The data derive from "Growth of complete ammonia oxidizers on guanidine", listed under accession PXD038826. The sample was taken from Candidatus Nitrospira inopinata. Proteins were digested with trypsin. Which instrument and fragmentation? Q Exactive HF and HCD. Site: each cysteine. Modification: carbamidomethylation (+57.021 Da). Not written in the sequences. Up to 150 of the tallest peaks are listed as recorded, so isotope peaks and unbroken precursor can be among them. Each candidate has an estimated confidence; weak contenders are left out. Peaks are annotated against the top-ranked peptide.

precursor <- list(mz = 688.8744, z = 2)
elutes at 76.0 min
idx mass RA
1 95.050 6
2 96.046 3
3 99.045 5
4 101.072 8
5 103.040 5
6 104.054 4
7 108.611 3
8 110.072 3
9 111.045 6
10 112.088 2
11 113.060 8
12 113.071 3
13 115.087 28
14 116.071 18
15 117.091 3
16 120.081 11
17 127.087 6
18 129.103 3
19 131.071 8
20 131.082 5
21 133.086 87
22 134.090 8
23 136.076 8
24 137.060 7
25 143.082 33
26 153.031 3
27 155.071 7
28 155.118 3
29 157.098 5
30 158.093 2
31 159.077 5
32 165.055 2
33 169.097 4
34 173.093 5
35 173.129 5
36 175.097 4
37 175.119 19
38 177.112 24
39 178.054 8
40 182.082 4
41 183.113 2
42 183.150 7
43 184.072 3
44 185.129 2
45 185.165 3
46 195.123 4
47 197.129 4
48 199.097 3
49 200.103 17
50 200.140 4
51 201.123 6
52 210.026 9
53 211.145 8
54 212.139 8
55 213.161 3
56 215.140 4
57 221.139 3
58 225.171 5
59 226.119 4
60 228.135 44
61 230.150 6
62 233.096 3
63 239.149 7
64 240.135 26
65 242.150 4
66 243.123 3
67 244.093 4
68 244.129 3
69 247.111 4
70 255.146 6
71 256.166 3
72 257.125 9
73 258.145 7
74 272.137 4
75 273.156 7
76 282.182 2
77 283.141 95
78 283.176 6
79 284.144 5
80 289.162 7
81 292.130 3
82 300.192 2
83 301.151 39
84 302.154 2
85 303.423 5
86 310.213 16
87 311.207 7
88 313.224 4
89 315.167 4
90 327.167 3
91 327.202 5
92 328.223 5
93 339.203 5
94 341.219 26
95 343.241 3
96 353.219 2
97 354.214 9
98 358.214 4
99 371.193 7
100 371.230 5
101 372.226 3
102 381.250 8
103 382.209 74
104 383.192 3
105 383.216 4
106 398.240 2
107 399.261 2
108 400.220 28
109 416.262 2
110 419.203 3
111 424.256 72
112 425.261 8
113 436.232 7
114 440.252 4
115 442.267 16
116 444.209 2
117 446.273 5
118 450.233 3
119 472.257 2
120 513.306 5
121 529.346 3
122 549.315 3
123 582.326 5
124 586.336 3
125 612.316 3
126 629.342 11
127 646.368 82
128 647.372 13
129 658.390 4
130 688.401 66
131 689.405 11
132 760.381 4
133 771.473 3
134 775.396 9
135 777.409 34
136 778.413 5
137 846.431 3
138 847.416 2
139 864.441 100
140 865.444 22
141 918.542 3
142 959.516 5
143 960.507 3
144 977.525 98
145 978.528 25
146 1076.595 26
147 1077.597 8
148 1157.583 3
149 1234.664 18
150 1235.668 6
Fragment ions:
| m/z | ion |
|---|---|
| 175.119 | y1 +R |
| 289.162 | y2 +N |
| 436.232 | y3 +F |
| 549.315 | y4 +L |
| 646.368 | y5 +P |
| 777.409 | y6 +M |
| 864.441 | y7 +S |
| 977.525 | y8 +L |
| 1076.595 | y9 +V |
| 1234.664 | y11 +GT |
| 143.082 | b1 +[Carbamyl]-V |
| 200.103 | b2 +G |
| 301.151 | b3 +T |
| 400.220 | b4 +V |
| 513.306 | b5 +L |
| 158.093 | y1-NH3 |
| 272.137 | y2-NH3 |
| 419.203 | y3-NH3 |
| 629.342 | y5-NH3 |
| 760.381 | y6-NH3 |
| 846.431 | y7-H2O |
| 847.416 | y7-NH3 |
| 959.516 | y8-H2O |
| 960.507 | y8-NH3 |
| 283.141 | b3-H2O |
| 382.209 | b4-H2O |
| 582.326 | b6-H2O |
| 115.087 | a1 |
| 273.156 | a3 |
| 372.226 | a4 |
| 131.082 | internal GT-CO |
| 159.077 | internal GT |
| 173.129 | internal TV-CO |
| 183.113 | internal TV-H2O |
| 183.150 | internal PL-CO |
| 185.165 | internal VL-CO |
| 201.123 | internal TV |
| 211.145 | internal PL |
| 213.161 | internal VL |
| 240.135 | internal GTV-H2O |
| 258.145 | internal GTV |
| 282.182 | internal VLS-H2O |
| 300.192 | internal VLS |
| 358.214 | internal PLF |
| 371.230 | internal GTVL |
| 472.257 | internal PLFN |
| 104.054 | immonium M |
| 112.088 | immonium R-NH3 |
| 120.081 | immonium F |
| 284.144 | b3-H2O iso1 |
| 302.154 | b3 iso1 |
| 383.216 | b4-H2O iso1 |
| 647.372 | y5 iso1 |
| 778.413 | y6 iso1 |
| 865.444 | y7 iso1 |
| 978.528 | y8 iso1 |
| 1077.597 | y9 iso1 |
| 1235.668 | y11 iso1 |
Candidate: [Carbamyl]-VGTVLSMPLFNR 90%
Chemical formula: C61H101N17O17S
Monoisotopic mass: 1375.7282 Da
Precursor mass error: +4.4 ppm
Bond coverage: 11 of 11
Source protein: Putative Outer membrane efflux protein (NITINOP_0490, A0A0S4KQM6)
Observed mass: 1375.734 Da
Stretches of unproven order: none